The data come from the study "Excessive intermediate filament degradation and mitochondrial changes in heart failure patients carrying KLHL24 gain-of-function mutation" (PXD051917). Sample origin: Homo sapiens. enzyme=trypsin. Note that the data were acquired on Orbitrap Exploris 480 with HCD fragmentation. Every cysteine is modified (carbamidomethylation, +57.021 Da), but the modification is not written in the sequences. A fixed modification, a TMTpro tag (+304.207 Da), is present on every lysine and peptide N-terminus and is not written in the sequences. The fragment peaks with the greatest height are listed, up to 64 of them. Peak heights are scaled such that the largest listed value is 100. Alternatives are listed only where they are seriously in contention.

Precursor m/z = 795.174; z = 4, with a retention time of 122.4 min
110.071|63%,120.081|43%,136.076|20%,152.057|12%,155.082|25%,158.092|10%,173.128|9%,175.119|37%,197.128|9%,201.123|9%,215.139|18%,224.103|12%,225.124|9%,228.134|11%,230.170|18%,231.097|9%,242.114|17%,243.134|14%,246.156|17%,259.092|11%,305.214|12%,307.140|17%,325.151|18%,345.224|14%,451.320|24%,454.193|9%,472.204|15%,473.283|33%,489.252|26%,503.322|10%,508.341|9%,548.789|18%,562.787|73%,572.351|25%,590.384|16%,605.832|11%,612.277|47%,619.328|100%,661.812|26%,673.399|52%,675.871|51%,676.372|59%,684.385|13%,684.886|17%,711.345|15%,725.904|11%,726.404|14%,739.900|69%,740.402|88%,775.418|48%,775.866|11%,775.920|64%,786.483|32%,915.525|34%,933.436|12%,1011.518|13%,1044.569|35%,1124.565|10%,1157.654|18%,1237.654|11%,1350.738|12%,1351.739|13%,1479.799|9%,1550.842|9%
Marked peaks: 120.081 = imm. F, 155.082 = int. PG, 158.092 = y1-NH3, 173.128 = int. TV-CO, 175.119 = y1, 197.128 = int. LT-H2O, 201.123 = int. TV, 215.139 = int. LT, 224.103 = int. PGS-H2O, 225.124 = int. EL-H2O, 228.134 = int. VQ, 231.097 = int. TE, 242.114 = int. PGS, 243.134 = int. EL, 246.156 = y2, 259.092 = int. EE, 305.214 = intact tag, 345.224 = y3, 472.204 = int. PGSTE, 473.283 = y4, 489.252 = b6++, 562.787 = b7++, 572.351 = y5, 619.328 = b8++, 673.399 = y6, 675.871 = b9++, 676.372 = b9++ M+1, 739.900 = b10++, 740.402 = b10++ M+1, 775.418 = b11++, 775.920 = b11++ M+1, 786.483 = y7, 915.525 = y8, 1044.569 = y9, 1124.565 = b7, 1157.654 = y10, 1237.654 = b8, 1350.738 = b9, 1351.739 = b9 M+1
Possible identities:
1. RGDESQFLLQAPGSTELEELTVQVAR, near certain
Modifications: only the fixed ones; Elemental formula: C131[13C]7H226N36[15N]2O47; Explained intensity: 72%; Backbone bonds with an ion: 16 of 25; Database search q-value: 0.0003; Source protein: Cilia- and flagella-associated protein 298 (CFAP298, P57076); Taxon: Homo sapiens; Observed mass: 3176.667 Da